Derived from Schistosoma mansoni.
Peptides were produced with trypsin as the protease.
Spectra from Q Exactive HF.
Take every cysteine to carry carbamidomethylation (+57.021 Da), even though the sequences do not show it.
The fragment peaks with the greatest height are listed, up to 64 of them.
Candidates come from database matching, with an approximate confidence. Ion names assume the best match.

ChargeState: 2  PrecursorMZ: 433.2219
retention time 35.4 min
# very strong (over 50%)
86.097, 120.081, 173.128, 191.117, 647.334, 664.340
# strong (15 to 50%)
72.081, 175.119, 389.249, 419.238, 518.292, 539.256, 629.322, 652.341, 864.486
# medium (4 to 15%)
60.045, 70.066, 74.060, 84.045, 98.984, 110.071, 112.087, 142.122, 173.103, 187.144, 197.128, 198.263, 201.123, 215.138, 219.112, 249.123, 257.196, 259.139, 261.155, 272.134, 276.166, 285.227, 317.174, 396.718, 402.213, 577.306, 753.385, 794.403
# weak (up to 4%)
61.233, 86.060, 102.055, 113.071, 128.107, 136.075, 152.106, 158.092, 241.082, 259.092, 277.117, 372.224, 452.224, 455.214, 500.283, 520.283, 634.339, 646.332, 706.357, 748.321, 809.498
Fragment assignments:
175.119: y1
276.166: y2
389.249: y3
518.292: y4
647.334: y5
794.403: y6
219.112: b2
158.092: y1-NH3
259.139: y2-NH3
372.224: y3-NH3
500.283: y4-H2O
629.322: y5-H2O
191.117: a2
241.082: EE-H2O internal
249.123: FE-CO internal
259.092: EE internal
277.117: FE internal
74.060: imm. T
84.045: imm. E-H2O
86.097: imm. L/I
102.055: imm. E
112.087: imm. R-NH3
120.081: imm. F
Assignment: AFEELTR (almost certain, 99%)
PTMs: none; Calculated mass: 864.4341 Da; Matched intensity: 53%; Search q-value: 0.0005; Source protein: Ras-related protein Rab-13 (Q26554); Organism: Schistosoma mansoni; Neutral mass: 864.429 Da
Another precursor seems to contribute: LTLSYNR, charge 2, m/z 433.74; its peaks: b2 215.138, y3 452.224, y4 539.256, y5 652.341, y6 753.385